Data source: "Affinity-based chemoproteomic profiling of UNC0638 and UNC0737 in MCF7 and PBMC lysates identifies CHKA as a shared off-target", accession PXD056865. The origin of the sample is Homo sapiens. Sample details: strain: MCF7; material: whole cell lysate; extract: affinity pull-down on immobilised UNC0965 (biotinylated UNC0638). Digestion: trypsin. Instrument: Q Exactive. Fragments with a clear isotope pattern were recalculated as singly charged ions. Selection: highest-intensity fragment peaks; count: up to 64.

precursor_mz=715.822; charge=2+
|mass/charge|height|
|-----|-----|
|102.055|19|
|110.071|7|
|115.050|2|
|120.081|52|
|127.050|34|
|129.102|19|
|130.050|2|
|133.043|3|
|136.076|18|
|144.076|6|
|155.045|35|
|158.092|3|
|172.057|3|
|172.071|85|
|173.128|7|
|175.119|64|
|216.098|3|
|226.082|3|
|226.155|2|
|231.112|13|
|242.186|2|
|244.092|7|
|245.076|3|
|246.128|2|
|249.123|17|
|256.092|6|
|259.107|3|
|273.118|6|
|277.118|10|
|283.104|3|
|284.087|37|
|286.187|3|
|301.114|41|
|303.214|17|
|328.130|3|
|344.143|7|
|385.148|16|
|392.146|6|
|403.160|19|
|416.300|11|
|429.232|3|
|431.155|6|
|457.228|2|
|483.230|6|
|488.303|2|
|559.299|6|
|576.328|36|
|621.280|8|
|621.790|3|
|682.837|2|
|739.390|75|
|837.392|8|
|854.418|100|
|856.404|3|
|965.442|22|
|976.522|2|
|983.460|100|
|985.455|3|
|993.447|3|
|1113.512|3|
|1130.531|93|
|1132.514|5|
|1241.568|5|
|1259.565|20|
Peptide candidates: {"GNEFEDYC(+57.02)LKR": "99%"}
Formula: C61H91N17O21S
Calculated mass: 1429.6296 Da
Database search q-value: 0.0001
Protein: Probable ATP-dependent RNA helicase DDX6 (DDX6, P26196)
Position in protein: 95-105
Protein's organism: Homo sapiens
Precursor neutral mass: 1429.629 Da
Residues the ladder does not order: G1-N2
Fragment assignments: 983.460 = y7; 854.418 = y6; 1130.531 = y8; 172.071 = b2; 739.390 = y5; 175.119 = y1; 120.081 = imm F; 301.114 = b3; 284.087 = b3-NH3; 576.328 = y4; 155.045 = b2-NH3; 965.442 = y7-H2O; 1259.565 = y9; 102.055 = imm E; 136.076 = imm Y; 249.123 = internal-EF-CO; 303.214 = y2; 416.300 = y3; 277.118 = internal-EF; 837.392 = y6-NH3; 621.280 = y9-H2O++; 244.092 = internal-NE; 273.118 = a3; 559.299 = y4-NH3; 392.146 = internal-FED; 483.230 = y7-H2O++; 144.076 = a2; 431.155 = b4-NH3; 1241.568 = y9-H2O; 259.107 = internal-EF-H2O; 133.043 = imm C(cam); 283.104 = b3-H2O; 216.098 = internal-NE-CO; 245.076 = internal-ED; 286.187 = y2-NH3; 158.092 = y1-NH3; 1113.512 = y8-NH3; 226.082 = internal-NE-H2O; 242.186 = internal-LK